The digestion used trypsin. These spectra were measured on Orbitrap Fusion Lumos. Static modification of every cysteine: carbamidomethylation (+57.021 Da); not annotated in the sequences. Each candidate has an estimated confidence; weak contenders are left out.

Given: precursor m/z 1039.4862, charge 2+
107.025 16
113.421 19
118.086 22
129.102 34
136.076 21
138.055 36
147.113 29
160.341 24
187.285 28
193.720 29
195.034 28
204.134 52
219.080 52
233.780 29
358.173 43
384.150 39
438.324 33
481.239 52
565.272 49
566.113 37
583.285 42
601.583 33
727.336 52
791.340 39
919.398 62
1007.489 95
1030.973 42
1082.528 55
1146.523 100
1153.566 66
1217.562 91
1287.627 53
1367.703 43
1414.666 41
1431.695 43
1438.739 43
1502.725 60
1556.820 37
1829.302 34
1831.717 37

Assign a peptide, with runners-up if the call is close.
#1 AM[Oxidation]NDKATLAGGIQYM[Oxidation]NYGK [99%]

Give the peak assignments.
129.10 = y1-18, 136.08 = imm. Y, 147.11 = y1, 204.13 = y2, 219.08 = b2, 358.17 = internal NDK, 384.15 = b4-64, 481.24 = y4, 583.29 = b6-64, 727.34 = y6-64, 791.34 = y6, 919.40 = y7, 1007.49 = precursor-64(2+), 1030.97 = precursor-17(2+), 1082.53 = y10-64, 1146.52 = y10, 1153.57 = y11-64, 1217.56 = y11, 1287.63 = b13, 1367.70 = y13-64, 1414.67 = y13-17, 1431.70 = y13, 1438.74 = y14-64, 1502.73 = y14

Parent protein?
Type IX secretion system membrane protein PorP/SprF (CTM50_03080, A0A0T7APV3), residues 91 to 109; number of other genes with the same peptide: 5.

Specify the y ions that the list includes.
y1, y2, y4, y6, y7, y10, y11, y13 and y14.

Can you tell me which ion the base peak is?
mz=1146.523; ion=y10; description=the last 10 residues (GGIQYMNYGK), charge 1+

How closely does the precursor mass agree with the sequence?
The computed m/z is 1039.4877; the error is therefore -1.5 ppm.